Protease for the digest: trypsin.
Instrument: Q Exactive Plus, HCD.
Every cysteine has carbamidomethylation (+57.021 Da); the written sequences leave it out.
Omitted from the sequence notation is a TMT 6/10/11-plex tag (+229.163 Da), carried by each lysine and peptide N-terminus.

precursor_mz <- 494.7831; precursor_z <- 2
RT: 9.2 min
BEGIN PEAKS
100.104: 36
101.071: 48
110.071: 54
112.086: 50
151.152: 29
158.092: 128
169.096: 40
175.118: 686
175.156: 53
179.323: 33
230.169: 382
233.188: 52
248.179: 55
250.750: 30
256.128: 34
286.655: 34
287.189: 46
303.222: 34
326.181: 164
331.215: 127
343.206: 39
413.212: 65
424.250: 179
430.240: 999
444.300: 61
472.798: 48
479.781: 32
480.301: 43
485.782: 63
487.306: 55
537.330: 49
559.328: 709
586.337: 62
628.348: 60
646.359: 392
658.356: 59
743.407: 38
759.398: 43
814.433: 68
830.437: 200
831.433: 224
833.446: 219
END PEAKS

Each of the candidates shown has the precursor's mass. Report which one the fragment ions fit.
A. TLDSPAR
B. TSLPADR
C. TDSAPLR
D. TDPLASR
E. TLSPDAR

The answer is A, TLDSPAR.

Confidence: confident
Peak assignments: 112.086: R-NH3 immonium, 158.092: y1-NH3, 169.096: internal PA, 175.118: y1, 230.169: tag ion, 256.128: internal SPA, 303.222: a1, 326.181: y3-NH3, 331.215: b1, 343.206: y3, 413.212: y4-NH3, 430.240: y4, 444.300: b2, 485.782: precursor-H2O 2+, 559.328: b3, 628.348: b4-H2O, 646.359: b4, 658.356: y6, 743.407: b5